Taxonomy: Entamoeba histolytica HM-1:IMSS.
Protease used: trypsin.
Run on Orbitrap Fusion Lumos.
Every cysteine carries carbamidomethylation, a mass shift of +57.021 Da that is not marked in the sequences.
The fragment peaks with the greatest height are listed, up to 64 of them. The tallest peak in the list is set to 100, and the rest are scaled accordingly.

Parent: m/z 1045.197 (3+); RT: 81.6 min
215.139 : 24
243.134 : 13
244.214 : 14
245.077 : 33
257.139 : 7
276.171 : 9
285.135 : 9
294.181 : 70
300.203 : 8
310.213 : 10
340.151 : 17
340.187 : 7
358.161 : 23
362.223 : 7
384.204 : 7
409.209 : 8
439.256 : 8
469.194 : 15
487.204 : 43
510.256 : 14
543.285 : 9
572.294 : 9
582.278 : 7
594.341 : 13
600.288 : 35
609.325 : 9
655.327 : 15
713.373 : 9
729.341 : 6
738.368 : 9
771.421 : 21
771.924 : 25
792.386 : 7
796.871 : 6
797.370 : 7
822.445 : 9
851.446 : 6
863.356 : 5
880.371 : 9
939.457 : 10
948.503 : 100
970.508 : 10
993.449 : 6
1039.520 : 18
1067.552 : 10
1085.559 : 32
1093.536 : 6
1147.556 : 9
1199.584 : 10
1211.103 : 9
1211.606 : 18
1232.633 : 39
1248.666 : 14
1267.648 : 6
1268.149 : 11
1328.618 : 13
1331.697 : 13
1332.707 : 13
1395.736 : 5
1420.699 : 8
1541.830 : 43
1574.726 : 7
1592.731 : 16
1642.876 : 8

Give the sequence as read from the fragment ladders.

Precursor (3+) at m/z 1045.197: neutral mass 3132.569 Da.

y ladder (C-terminus first), start = water + proton (19.018):
y2 294.181: +275.163 = possibly F + K (order not shown)
y3 409.209: +115.028 = D
y4 510.256: +101.047 = T
y5 609.325: +99.069 = V
y6 738.368: +129.043 = E
y7 851.446: +113.078 = L/I
y8 948.503: +97.057 = P
y9 1085.559: +137.056 = H
y10 1232.633: +147.074 = F
y11 1331.697: +99.064 = V
y13 1541.830: +210.133 = possibly L/I + P (order not shown)
y14 1642.876: +101.046 = T
From the last y ion up to MH+: 1490.70 = an unread stretch

The b series goes from the N-terminus, and its starting value is a proton (1.007):
b2 243.134: +242.127 = possibly E + L/I, or K + N (order not shown)
b3 358.161: +115.027 = D
b4 487.204: +129.043 = E
b5 600.288: +113.084 = L/I
b6 713.373: +113.085 = L/I
b8 970.508: +257.135 = possibly A + W, or E + K, or R + T (order not shown)
b10 1199.584: +229.076 = possibly D + N (order not shown)
b11 1328.618: +129.034 = E
b13 1592.731: +264.113 = possibly T + Y (order not shown)

Between the cleavages of b 1328.618 and y 1642.876, by the precursor mass: 163.09 = Y

So far the sequence reads [gap 242.127]DELL[gap 257.135][gap 229.076]EYT[gap 210.133]VFHPLEVTD[gap 275.163], with masses in place of the unread parts. Any L could be I.

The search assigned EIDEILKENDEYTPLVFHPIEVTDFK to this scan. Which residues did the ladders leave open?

EI accounts for the 242.127 gap (calc. 242.127).
KE accounts for the 257.135 gap (calc. 257.138).
ND accounts for the 229.076 gap (calc. 229.070).
PL accounts for the 210.133 gap (calc. 210.137).
FK accounts for the 275.163 gap (calc. 275.163).
Calculated mass 3132.554 Da; observed 3132.569 Da.

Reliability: high
Ions assigned: 948.503 = y8; 294.181 = y2; 487.204 = b4; 1541.830 = y13; 1232.633 = y10; 600.288 = b5; 245.077 = DE internal; 1085.559 = y9; 771.924 = y13^2 13C; 215.139 = a2; 358.161 = b3; 771.421 = y13^2; 1039.520 = precursor-NH3^3; 1211.606 = y20^2 13C; 340.151 = b3-H2O; 1592.731 = b13; 469.194 = b4-H2O; 655.327 = PIEVTD internal; 510.256 = y4; 243.134 = b2; 1332.707 = y11 13C; 594.341 = PLVFH internal; 1331.697 = y11; 1328.618 = b11; 1268.149 = y21^2 13C; 1067.552 = y9-H2O; 310.213 = PLV internal; 1199.584 = b10; 970.508 = b8; 572.294 = a5; 713.373 = b6; 609.325 = y5; 276.171 = y2-H2O; 543.285 = y9^2; 1211.103 = y20^2; 285.135 = FH internal; 738.368 = y6; 1420.699 = b24^2; 1642.876 = y14; 409.209 = y3; 439.256 = PIEV internal; 1574.726 = b13-H2O; 797.370 = b13^2 13C; 582.278 = b5-H2O; 340.187 = PIE internal; 257.139 = FH-CO internal; 384.204 = VFH internal; 1093.536 = b18^2; 796.871 = b13^2; 1267.648 = y21^2; 851.446 = y7